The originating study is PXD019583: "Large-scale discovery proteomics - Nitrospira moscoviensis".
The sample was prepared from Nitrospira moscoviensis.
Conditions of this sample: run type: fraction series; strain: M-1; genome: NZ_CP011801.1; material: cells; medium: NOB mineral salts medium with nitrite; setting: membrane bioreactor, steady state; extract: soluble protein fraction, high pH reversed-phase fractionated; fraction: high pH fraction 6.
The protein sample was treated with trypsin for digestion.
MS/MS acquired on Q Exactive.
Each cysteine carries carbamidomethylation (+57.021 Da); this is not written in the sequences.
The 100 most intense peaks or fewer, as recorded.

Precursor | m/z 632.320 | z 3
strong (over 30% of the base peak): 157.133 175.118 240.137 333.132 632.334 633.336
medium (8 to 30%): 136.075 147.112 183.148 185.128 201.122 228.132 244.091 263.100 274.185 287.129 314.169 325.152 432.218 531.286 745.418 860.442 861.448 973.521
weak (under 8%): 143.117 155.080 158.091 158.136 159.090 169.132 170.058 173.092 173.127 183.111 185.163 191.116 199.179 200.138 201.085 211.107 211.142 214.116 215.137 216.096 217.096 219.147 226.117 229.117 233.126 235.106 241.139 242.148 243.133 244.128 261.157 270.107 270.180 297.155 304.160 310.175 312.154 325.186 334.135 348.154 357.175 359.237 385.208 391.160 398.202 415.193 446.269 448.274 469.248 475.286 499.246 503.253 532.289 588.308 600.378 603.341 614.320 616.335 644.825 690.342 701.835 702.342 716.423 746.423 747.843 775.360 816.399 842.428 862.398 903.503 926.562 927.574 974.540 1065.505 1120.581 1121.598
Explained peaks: [(175.118, "y1"), (304.160, "y2"), (432.218, "y3"), (531.286, "y4"), (745.418, "y6"), (860.442, "y7"), (973.521, "y8"), (185.128, "b2"), (314.169, "b3"), (385.208, "b4"), (775.360, "b7"), (158.091, "y1-17"), (415.193, "y3-17"), (614.320, "y5-18"), (842.428, "y7-18"), (157.133, "a2"), (348.154, "int EAF"), (357.175, "int VQE"), (391.160, "int FDQ"), (158.136, "a2 M+1"), (532.289, "y4 M+1"), (746.423, "y6 M+1"), (861.448, "y7 M+1")]
Ranked matches:
* ALEAFDQFLDLTVQER [confident]
Elemental formula: C85H131N21O28
Monoisotopic mass: 1893.9472 Da
Intensity explained: 30%
Protein: Putative (Glutamate-ammonia-ligase) adenylyltransferase, subunit A (Modular protein) (NITMOv2_1289, A0A0K2GAU2)
Location: 300-315
Precursor neutral mass: 1893.938 Da
Residues the ladder does not order: A1-L2, F5-Q7, L11-T12